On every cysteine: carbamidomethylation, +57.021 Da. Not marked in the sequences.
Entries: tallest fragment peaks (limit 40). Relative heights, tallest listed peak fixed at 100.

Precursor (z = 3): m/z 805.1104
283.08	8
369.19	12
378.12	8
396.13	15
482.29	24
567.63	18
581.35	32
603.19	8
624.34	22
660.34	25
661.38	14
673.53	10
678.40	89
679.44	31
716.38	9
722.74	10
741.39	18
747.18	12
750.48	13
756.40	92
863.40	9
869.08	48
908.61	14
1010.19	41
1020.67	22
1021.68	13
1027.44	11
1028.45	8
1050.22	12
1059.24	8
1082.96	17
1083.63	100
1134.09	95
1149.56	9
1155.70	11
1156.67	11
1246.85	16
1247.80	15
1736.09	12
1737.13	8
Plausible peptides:
1) (+26)-SAIALVKPTILLGCSGQPGKFTE: 35%
Fragment ions:
369.19	b4
378.12	y3-H2O
396.13	y3
482.29	b5
567.63	b11(2+)
581.35	y5
624.34	b12(2+)
660.34	y6-H2O
673.53	b20(3+)
678.40	y6
679.44	y6 M+1
722.74	b21(3+)
756.40	b22(3+)
863.40	y8
1020.67	b10
1021.68	b10 M+1
1082.96	b21(2+)
1134.09	b22(2+)
1149.56	y11-H2O
1246.85	b12
1247.80	b12 M+1
1736.09	b17
1737.13	b17 M+1

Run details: Organism: Schizosaccharomyces pombe OY26. Experimental condition: strain: oy26; material: whole cell lysate; extract: in-gel digest with GluC. Proteolysis was carried out with Glu-C. Fragmentation: CID; instrument: LTQ Orbitrap Elite. The fragment scans are low resolution (about ±0.5 m/z).